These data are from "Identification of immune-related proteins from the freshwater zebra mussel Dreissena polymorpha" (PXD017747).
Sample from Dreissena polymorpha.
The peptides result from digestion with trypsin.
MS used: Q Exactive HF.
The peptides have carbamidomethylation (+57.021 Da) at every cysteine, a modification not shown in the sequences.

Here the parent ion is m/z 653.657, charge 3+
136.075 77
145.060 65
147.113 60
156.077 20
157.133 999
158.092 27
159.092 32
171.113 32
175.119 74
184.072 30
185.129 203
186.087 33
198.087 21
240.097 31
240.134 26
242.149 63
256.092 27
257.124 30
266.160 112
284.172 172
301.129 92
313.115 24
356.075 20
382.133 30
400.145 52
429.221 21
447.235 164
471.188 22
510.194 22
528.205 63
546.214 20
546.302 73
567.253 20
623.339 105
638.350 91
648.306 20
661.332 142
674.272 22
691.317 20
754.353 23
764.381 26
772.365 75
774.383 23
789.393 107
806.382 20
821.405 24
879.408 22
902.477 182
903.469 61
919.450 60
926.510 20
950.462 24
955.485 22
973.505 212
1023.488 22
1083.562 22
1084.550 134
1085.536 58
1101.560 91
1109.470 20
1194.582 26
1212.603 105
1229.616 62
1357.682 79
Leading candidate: AIGSGSEGAQQALQDVYHK (high, 99%)
Modified residues: none
Molecular formula: C83H131N25O30
Calculated monoisotopic mass: 1957.9494 Da
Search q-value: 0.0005
Protein: Proteasome subunit alpha type (DPMN_004024, A0A9D4RSL6)
Organism: Dreissena polymorpha
Neutral mass: 1957.949 Da
Ions assigned:
147.113 → y1
284.172 → y2
447.235 → y3
546.302 → y4
661.332 → y5
789.393 → y6
902.477 → y7
973.505 → y8
1101.560 → y9
1229.616 → y10
1357.682 → y12
185.129 → b2
242.149 → b3
266.160 → y2-H2O
429.221 → y3-H2O
772.365 → y6-NH3
955.485 → y8-H2O
1083.562 → y9-H2O
1084.550 → y9-NH3
1212.603 → y10-NH3
879.408 → y17-NH3++
157.133 → a2
145.060 → internal GS
171.113 → internal IG
257.124 → internal QQ
301.129 → internal YH
136.075 → immonium Y